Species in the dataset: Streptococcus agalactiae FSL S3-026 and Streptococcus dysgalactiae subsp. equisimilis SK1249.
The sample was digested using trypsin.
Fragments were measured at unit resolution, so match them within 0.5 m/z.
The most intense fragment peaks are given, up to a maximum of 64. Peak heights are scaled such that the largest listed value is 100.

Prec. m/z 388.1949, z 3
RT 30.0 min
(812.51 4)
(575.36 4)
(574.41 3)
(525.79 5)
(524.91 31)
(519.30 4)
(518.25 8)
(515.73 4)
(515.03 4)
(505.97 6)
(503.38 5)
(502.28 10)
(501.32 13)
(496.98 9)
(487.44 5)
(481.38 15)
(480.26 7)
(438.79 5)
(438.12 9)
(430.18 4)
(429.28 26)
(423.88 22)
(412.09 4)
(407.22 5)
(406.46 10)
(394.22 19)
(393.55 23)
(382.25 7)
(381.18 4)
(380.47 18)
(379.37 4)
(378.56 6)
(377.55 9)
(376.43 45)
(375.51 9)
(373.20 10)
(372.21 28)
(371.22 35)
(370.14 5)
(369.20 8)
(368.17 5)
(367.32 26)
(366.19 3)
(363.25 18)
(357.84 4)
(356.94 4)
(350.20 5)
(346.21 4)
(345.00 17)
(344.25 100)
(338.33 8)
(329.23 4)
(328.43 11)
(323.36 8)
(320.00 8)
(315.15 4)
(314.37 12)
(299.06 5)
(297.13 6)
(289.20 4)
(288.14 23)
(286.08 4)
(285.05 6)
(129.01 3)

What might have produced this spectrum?
GGSDLSKDDIR
Confidence: confident, 99%

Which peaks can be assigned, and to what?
[(288.14, "y(2)"), (518.25, "y(4)"), (367.32, "y(6) 2+"), (423.88, "y(7) 2+"), (481.38, "y(8) 2+"), (524.91, "y(9) 2+"), (369.20, "y(10) 3+"), (323.36, "b(7) 2+"), (438.12, "b(9) 2+"), (501.32, "y(4)-NH3"), (299.06, "b(4)-H2O"), (314.37, "b(7)-H2O 2+"), (429.28, "b(9)-H2O 2+"), (519.30, "y(4) isotope")]

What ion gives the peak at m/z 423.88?
The m/z 423.88 peak is y(7) 2+, meaning the last 7 residues (LSKDDIR), charge 2+.

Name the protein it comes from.
DUF1002 domain-containing protein (AX245_09200, A0A0E1EMR7, Streptococcus agalactiae), residues 213 to 223 (not unique: other genes encoding it, 1).

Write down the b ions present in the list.
b7 and b9.

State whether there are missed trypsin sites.
1, after K7.